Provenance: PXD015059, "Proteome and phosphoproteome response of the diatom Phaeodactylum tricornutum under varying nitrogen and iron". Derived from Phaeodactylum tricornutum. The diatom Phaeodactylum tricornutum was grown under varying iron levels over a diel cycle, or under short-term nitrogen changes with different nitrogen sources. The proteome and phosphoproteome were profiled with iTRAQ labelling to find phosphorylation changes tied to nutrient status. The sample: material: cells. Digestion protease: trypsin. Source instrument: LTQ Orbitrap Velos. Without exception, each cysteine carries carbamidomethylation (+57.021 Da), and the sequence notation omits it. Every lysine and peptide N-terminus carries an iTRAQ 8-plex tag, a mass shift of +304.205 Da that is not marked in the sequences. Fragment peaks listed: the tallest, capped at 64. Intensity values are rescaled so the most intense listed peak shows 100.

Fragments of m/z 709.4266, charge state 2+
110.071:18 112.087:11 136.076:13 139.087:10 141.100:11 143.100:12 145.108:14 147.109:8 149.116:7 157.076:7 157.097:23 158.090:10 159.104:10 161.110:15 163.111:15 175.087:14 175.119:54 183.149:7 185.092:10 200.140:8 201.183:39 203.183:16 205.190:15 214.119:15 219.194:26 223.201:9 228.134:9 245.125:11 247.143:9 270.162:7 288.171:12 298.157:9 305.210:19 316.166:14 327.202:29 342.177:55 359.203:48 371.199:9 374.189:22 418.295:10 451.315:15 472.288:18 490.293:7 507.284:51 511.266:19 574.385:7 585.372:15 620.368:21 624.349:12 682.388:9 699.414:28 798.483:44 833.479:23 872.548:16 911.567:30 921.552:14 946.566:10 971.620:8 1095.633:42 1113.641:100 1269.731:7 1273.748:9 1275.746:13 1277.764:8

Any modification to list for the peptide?
Yes, the peptide bears oxidation on W1.

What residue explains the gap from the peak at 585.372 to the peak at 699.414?
The observed gap, 114.042, agrees with the residue mass of asparagine (N), 114.043.

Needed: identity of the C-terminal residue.
Arginine, i.e. R.

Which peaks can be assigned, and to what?
175.119: y1 +R; 359.203: y3 +PS; 472.288: y4 +L; 585.372: y5 +L; 699.414: y6 +N; 798.483: y7 +V; 911.567: y8 +I; 507.284: b1 +W(+15.99); 620.368: b2 +I; 833.479: b4 +VN; 946.566: b5 +L; 158.090: y1-17; 245.125: y2-17; 342.177: y3-17; 228.134: y4-17^2; 682.388: y6-17; 327.202: IVN internal; 112.087: Imm-R-17; 305.210: cleaved tag

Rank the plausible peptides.
W(+15.99)IVNLLPSR 90%

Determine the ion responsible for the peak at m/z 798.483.
The identity of the m/z 798.483 peak is y7: the last 7 residues (VNLLPSR), charge 1+.